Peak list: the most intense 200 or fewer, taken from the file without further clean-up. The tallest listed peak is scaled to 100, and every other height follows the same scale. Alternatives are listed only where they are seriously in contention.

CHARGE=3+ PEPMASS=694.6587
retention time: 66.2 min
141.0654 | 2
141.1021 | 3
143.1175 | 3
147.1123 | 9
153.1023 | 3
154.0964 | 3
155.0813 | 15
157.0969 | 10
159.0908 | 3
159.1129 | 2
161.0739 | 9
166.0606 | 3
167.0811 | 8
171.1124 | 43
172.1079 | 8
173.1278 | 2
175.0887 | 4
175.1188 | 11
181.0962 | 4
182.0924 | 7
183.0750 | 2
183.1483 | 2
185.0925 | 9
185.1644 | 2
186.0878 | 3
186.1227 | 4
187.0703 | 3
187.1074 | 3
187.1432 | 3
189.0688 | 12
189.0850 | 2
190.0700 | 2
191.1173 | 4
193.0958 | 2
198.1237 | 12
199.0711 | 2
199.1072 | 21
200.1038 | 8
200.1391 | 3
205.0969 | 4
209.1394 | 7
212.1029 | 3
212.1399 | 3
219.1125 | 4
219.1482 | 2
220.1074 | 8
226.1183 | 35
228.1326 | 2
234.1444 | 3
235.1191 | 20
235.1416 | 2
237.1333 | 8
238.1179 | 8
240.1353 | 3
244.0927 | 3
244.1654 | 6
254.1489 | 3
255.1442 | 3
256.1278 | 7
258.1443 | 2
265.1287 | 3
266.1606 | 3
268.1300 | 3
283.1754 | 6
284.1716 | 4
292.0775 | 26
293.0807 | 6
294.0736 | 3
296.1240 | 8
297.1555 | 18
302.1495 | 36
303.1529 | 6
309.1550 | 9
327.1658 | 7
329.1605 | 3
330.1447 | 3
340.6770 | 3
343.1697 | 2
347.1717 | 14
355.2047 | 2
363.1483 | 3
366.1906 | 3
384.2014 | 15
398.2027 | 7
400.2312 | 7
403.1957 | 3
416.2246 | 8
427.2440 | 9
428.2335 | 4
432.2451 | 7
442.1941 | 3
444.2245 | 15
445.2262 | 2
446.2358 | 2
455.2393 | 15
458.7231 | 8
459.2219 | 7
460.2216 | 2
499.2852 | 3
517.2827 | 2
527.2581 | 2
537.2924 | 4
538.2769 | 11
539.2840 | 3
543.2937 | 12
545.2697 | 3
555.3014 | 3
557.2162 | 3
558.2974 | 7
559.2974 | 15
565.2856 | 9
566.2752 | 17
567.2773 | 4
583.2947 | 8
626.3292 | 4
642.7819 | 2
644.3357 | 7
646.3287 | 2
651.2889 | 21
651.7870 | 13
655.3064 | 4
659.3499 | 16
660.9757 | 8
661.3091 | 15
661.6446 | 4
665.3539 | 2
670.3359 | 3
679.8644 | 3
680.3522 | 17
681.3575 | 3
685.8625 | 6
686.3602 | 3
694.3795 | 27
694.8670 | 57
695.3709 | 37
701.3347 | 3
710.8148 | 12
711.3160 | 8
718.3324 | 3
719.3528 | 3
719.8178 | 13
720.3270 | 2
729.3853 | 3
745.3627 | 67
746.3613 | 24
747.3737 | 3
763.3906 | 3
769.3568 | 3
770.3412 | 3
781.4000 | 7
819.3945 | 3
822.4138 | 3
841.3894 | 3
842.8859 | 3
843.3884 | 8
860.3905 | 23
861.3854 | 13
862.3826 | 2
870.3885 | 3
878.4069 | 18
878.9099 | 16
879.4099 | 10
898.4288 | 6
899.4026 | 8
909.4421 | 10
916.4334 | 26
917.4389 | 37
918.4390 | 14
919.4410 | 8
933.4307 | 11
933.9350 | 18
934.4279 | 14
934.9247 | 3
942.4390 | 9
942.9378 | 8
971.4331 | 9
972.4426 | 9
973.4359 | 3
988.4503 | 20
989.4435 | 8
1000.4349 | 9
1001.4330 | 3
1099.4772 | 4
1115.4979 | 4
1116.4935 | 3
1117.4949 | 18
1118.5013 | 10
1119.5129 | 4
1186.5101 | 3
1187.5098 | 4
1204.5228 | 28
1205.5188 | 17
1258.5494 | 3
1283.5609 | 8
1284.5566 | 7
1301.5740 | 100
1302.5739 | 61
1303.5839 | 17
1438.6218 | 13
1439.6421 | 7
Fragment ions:
- 205.0969: y1 +W
- 302.1495: y2 +P
- 403.1957: y3 +T
- 559.2974: y4 +R
- 745.3627: y6 +GE
- 860.3905: y7 +D
- 988.4503: y8 +Q
- 1117.4949: y9 +E
- 1204.5228: y10 +S
- 1301.5740: y11 +P
- 651.2889: y11²⁺
- 1438.6218: y12 +H
- 719.8178: y12²⁺
- 769.3568: y13²⁺ +V
- 842.8859: y14²⁺ +F
- 878.4069: y15²⁺ +A
- 942.4390: y16²⁺ +Q
- 660.9757: y17³⁺ +P
- 199.1072: b2 +TP
- 327.1658: b3 +Q
- 398.2027: b4 +A
- 545.2697: b5 +F
- 644.3357: b6 +V
- 781.4000: b7 +H
- 670.3359: y5-H2O
- 1099.4772: y9-H2O
- 1186.5101: y10-H2O
- 1283.5609: y11-H2O
- 642.7819: y11-NH3²⁺
- 710.8148: y12-H2O²⁺
- 933.4307: y16-H2O²⁺
- 181.0962: b2-H2O
- 309.1550: b3-H2O
- 527.2581: b5-H2O
- 626.3292: b6-H2O
- 763.3906: b7-H2O
- 171.1124: a2
- 157.0969: internal-PS-CO
- 167.0811: internal-PS-H2O
- 172.1079: internal-QA-CO
- 185.0925: internal-PS
- 187.0703: internal-GE
- 191.1173: internal-AF-CO
- 198.1237: internal-PQ-CO
- 200.1038: internal-QA
- 209.1394: internal-VH-CO
- 219.1125: internal-AF
- 226.1183: internal-PQ
- 235.1191: internal-HP
- 237.1333: internal-VH
- 244.0927: internal-QD
- 297.1555: internal-PQA
- 343.1697: internal-GER
- 347.1717: internal-QAF
- 384.2014: internal-FVH
- 442.1941: internal-PSEQ
- 444.2245: internal-PQAF
- 446.2358: internal-QAFV
- 455.2393: internal-AFVH
- 543.2937: internal-PQAFV
- 557.2162: internal-PSEQD
- 680.3522: internal-PQAFVH
- 159.0908: imm(W)
- 303.1529: y2 isotope
- 445.2262: internal-PQAF isotope
- 651.7870: y11²⁺ isotope
- 661.3091: y17³⁺ isotope
- 661.6446: y17³⁺ 2nd isotope
- 681.3575: internal-PQAFVH isotope
- 711.3160: y12-H2O²⁺ isotope
- 746.3613: y6 isotope
- 878.9099: y15²⁺ isotope
- 879.4099: y15²⁺ 2nd isotope
- 933.9350: y16-H2O²⁺ isotope
- 942.9378: y16²⁺ isotope
- 1118.5013: y9 isotope
- 1119.5129: y9 2nd isotope
- 1187.5098: y10-H2O isotope
- 1205.5188: y10 isotope
- 1284.5566: y11-H2O isotope
- 1302.5739: y11 isotope
- 1303.5839: y11 2nd isotope
Proposed peptide: TPQAFVHPSEQDGERTPW (99%)
PTMs: none; Formula: C92H132N26O30; Theoretical neutral mass: 2080.9603 Da; Error: -2.9 ppm; Neutral mass: 2080.954 Da; Stretches of unproven order: G13-E14

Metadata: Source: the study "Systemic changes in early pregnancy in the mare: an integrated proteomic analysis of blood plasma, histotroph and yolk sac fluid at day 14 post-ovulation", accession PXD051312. Source organism: Equus caballus. Plasma lysed in Na2CO3 with inhibitors, sonicated, urea/thiourea denatured, reduced (DTT), alkylated (iodoacetamide), Lys-C/trypsin digested, lipids precipitated with formic acid, desalted; processed in batches of 12; LC-MS/MS on Orbitrap (Exactive Plus / Exploris 480). Digestion protease: trypsin. These are HCD spectra.